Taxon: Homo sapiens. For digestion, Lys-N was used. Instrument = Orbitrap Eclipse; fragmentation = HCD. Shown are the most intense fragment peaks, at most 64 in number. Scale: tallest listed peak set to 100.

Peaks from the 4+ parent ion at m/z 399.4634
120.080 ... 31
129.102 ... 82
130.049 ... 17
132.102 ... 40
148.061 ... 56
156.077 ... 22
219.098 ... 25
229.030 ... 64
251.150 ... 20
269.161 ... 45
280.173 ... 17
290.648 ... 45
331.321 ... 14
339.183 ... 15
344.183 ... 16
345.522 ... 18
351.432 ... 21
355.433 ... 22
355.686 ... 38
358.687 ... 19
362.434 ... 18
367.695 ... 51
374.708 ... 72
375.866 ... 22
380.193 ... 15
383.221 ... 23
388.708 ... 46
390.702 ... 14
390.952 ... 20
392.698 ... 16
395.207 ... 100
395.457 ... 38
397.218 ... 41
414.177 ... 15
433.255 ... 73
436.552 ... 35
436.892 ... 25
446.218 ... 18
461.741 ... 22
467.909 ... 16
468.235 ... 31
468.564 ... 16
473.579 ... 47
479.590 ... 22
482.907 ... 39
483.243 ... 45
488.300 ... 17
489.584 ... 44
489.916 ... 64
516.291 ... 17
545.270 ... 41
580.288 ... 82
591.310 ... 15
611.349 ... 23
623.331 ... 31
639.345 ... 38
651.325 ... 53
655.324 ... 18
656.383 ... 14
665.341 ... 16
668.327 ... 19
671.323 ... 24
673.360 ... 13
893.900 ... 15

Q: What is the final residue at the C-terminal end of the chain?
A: L/I, leucine or isoleucine.

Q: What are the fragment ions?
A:
m/z 120.080: immonium F
m/z 132.102: y1
m/z 251.150: y2-H2O
m/z 269.161: y2
m/z 380.193: y3-H2O
m/z 388.708: b6-NH3++
m/z 392.698: y6-H2O++
m/z 395.207: p-NH3++++
m/z 395.457: p-NH3++++ 13C
m/z 397.218: b6++
m/z 414.177: int. FEH
m/z 461.741: b7++
m/z 489.584: y11+++
m/z 489.916: y11+++ 13C
m/z 545.270: y4
m/z 591.310: y9++
m/z 639.345: b5-NH3
m/z 655.324: b10-NH3++
m/z 656.383: b5
m/z 673.360: y5

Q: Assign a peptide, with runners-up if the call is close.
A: KERELHEKFEHL, probability 0.99

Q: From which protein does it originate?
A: Septin-8 (SEPTIN8, Q92599), residues 362 to 373.

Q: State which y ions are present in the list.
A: y1, y2, y4, y5, y9 and y11.

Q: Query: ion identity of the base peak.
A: The peak at m/z 395.207 is assigned to p-NH3++++, which represents the whole peptide after loss of ammonia.